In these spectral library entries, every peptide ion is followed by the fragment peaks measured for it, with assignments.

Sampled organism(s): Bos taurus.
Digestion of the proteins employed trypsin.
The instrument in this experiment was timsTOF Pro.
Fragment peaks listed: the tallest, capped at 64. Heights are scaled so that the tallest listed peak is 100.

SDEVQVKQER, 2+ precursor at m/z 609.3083
304.164 : 6 y2+, 308.170 : 6, 314.098 : 5 b3-H2O+, 332.109 : 24 b3+, 372.191 : 5
385.171 : 6, 385.221 : 8 y6-H2O++, 394.224 : 18 y6++, 398.165 : 5, 399.718 : 8
431.167 : 4, 431.185 : 10 b4+, 432.221 : 27 y3+, 432.276 : 4, 443.760 : 45 y7++
461.173 : 4, 486.744 : 4, 499.272 : 16 y8-H2O++, 508.280 : 51 y8++, 509.276 : 13
511.255 : 4, 529.287 : 4, 539.726 : 6, 542.759 : 6, 555.279 : 7
555.757 : 9, 557.245 : 4, 557.271 : 5 y9-NH3++, 557.301 : 6, 557.768 : 12
558.290 : 5, 559.229 : 5 b5+, 560.318 : 62 y4+, 560.371 : 4, 561.237 : 5
561.289 : 6, 565.800 : 7 y9++, 569.809 : 5, 575.266 : 21, 581.793 : 8
583.776 : 6, 599.791 : 12, 600.245 : 4, 600.301 : 20 precursor-H2O++, 600.798 : 28 precursor-NH3++
601.312 : 9, 602.305 : 9, 603.276 : 10, 611.267 : 6, 611.289 : 17
658.302 : 4 b6+, 659.381 : 50 y5+, 697.321 : 9, 731.310 : 18, 732.385 : 4
770.422 : 4 y6-NH3+, 787.441 : 100 y6+, 788.658 : 5, 830.433 : 4, 886.507 : 10 y7+
913.399 : 39, 992.457 : 5, 1012.473 : 12, 1090.529 : 4
Confidence: confident, 99%

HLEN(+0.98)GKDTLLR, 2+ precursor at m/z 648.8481
251.155 : 68 b2+, 294.118 : 8, 300.098 : 9, 362.177 : 9 b3-H2O+, 381.191 : 8
402.182 : 12, 442.708 : 8, 449.217 : 10, 471.243 : 13, 495.223 : 44 b4+
502.243 : 9, 502.254 : 11, 502.330 : 10 y4+, 502.350 : 19, 531.240 : 32
531.733 : 9, 532.236 : 9, 542.266 : 10, 544.763 : 8, 545.290 : 33
545.379 : 10, 548.308 : 10, 549.230 : 9, 557.283 : 11, 562.775 : 12
566.757 : 18, 568.731 : 17, 571.791 : 8, 580.320 : 62 y10++, 580.342 : 12
582.242 : 15, 591.289 : 9, 592.747 : 20, 592.789 : 8, 595.813 : 12
599.342 : 8 y5-H2O+, 606.266 : 10, 618.837 : 14, 621.280 : 9, 631.291 : 10
632.121 : 10, 639.842 : 49 precursor-H2O++, 639.861 : 10, 641.293 : 9, 641.310 : 14
656.316 : 9, 660.301 : 8, 680.323 : 8 b6+, 681.322 : 12, 767.352 : 9
795.434 : 15, 796.375 : 8, 802.469 : 28 y7+, 802.490 : 18, 847.442 : 10
847.464 : 14, 866.436 : 9, 897.420 : 15, 917.511 : 33 y8+, 1032.543 : 8
1046.545 : 100 y9+, 1090.581 : 8, 1159.592 : 9, 1159.621 : 17 y10+
Confidence: confident, 99%

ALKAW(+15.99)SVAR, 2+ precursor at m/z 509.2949
132.845 : 2, 233.134 : 2, 246.156 : 1 y2+, 288.171 : 3, 343.181 : 1
367.173 : 2, 384.170 : 2, 384.257 : 5 b4+, 384.266 : 3, 385.255 : 2
408.716 : 1 y7-NH3++, 410.004 : 2, 417.236 : 39 y7++, 432.254 : 4 y4+, 433.252 : 2
446.262 : 2, 461.217 : 2, 473.777 : 14 y8++, 478.767 : 5, 480.289 : 2
490.246 : 2, 493.048 : 8, 493.775 : 7, 500.266 : 3, 500.287 : 2 precursor-H2O++
500.298 : 2, 500.796 : 4, 501.794 : 4, 502.289 : 3, 543.292 : 2
569.323 : 2, 572.252 : 2, 585.705 : 2, 586.343 : 5 b5+, 606.005 : 6
616.320 : 2 y5-H2O+, 617.254 : 2, 632.268 : 2, 634.303 : 2, 634.330 : 27 y5+
634.347 : 2, 662.869 : 1, 663.801 : 3, 672.339 : 2, 705.368 : 100 y6+
707.346 : 3, 715.361 : 2, 726.398 : 1, 727.348 : 2, 772.428 : 2 b7+
784.440 : 3, 815.486 : 2, 825.455 : 1 b8-H2O+, 833.464 : 38 y7+, 834.431 : 4
Confidence: probable, 90%

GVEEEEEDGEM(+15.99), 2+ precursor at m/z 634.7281
213.092 : 23, 235.116 : 30, 241.084 : 23, 277.086 : 67 y2-H2O+, 285.197 : 23
286.143 : 48 b3+, 286.205 : 24, 349.128 : 22, 352.124 : 29, 370.122 : 21
374.126 : 31, 392.201 : 20, 397.175 : 32 b4-H2O+, 404.257 : 22, 415.181 : 51 b4+
427.150 : 32, 449.138 : 36 y4-H2O+, 456.233 : 22, 457.172 : 20, 487.744 : 22
498.180 : 28, 499.167 : 26, 517.185 : 26, 526.804 : 20, 528.225 : 100
528.719 : 26, 544.226 : 71 b5+, 549.171 : 22, 549.319 : 42, 560.176 : 46
575.253 : 24, 578.176 : 67 y5-H2O+, 579.292 : 21, 581.258 : 23, 581.297 : 41
581.789 : 21, 588.910 : 20, 590.264 : 21, 593.270 : 24, 596.189 : 99 y5+
607.247 : 24, 613.343 : 20, 625.762 : 21, 625.868 : 25, 626.307 : 19
626.335 : 20, 626.790 : 21, 630.858 : 24, 655.252 : 34 b6-H2O+, 667.269 : 22
671.208 : 27, 673.268 : 26 b6+, 674.272 : 26, 725.228 : 55 y6+, 784.314 : 36 b7-H2O+
802.311 : 23 b7+, 854.261 : 27 y7+, 856.263 : 21, 899.305 : 32, 912.356 : 27
923.433 : 22, 1054.423 : 23, 1055.428 : 28, 1103.395 : 55 b10+
Confidence: confident, 99%